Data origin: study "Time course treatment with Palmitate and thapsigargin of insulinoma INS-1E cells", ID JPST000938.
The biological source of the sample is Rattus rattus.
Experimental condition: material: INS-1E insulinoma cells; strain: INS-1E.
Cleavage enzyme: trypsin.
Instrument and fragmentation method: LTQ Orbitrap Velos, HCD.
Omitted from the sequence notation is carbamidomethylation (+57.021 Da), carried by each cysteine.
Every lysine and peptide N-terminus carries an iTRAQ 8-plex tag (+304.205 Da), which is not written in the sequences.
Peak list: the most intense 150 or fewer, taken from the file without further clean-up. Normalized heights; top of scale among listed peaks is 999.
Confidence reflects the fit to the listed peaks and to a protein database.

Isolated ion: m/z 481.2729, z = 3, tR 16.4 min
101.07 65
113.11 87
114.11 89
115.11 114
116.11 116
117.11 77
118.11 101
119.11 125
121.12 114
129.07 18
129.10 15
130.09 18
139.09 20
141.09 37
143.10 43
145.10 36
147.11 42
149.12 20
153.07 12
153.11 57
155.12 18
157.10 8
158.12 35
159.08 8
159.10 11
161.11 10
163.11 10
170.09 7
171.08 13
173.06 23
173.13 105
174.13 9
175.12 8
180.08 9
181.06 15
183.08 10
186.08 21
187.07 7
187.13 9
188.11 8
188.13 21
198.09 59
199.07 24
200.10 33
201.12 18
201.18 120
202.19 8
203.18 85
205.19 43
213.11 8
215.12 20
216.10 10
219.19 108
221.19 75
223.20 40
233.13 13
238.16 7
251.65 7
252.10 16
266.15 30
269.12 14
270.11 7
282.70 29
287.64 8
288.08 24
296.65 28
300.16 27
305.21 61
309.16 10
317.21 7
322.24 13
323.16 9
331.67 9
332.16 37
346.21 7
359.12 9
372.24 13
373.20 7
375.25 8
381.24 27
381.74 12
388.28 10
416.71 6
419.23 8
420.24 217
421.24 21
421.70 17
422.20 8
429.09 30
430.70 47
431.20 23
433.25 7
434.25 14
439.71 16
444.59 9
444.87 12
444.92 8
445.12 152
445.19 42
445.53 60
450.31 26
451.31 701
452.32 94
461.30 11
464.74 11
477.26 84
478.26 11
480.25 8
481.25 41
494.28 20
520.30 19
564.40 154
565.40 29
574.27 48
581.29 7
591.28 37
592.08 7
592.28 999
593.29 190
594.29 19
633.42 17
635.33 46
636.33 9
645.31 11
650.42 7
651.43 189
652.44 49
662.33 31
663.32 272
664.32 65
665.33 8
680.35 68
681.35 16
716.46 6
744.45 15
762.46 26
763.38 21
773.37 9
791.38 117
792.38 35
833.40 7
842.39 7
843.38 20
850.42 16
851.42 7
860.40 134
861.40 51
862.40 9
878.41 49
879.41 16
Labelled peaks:
451.31 y1+
564.40 y2+
282.70 y2++
651.43 y3+
420.24 b1+
477.26 b2+
592.28 b3+
663.32 b4+
791.38 b5+
878.41 b6+
633.42 y3-H2O+
317.21 y3-H2O++
762.46 y4-NH3+
381.24 y4-H2O++
574.27 b3-H2O+
645.31 b4-H2O+
773.37 b5-H2O+
860.40 b6-H2O+
635.33 a4+
763.38 a5+
850.42 a6+
159.08 int DA-CO
173.06 int GD
173.13 int SL-CO
187.07 int DA
198.09 int QS-H2O
200.10 int AQ
201.12 int SL
216.10 int QS
101.07 immonium Q
305.21 whole tag
113.11 reporter
114.11 reporter
115.11 reporter
116.11 reporter
117.11 reporter
118.11 reporter
119.11 reporter
121.12 reporter
174.13 int SL-CO M+1
381.74 y4-H2O++ M+1
421.24 b1+ M+1
452.32 y1+ M+1
478.26 b2+ M+1
565.40 y2+ M+1
593.29 b3+ M+1
594.29 b3+ M+2
636.33 a4+ M+1
652.44 y3+ M+1
664.32 b4+ M+1
665.33 b4+ M+2
792.38 b5+ M+1
851.42 a6+ M+1
861.40 b6-H2O+ M+1
862.40 b6-H2O+ M+2
879.41 b6+ M+1
Peptide: DGDAQSLK 99%
Formula: C47[13C]14H104N16[15N]2O21; Error: -4.5 ppm; Intensity explained: 70%; Backbone bonds with an ion: 7 of 7; Protein match: Ubiquitin carboxyl-terminal hydrolase 15 (Usp15, Q9R085); Observed mass: 1440.797 Da; Stretches of unproven order: none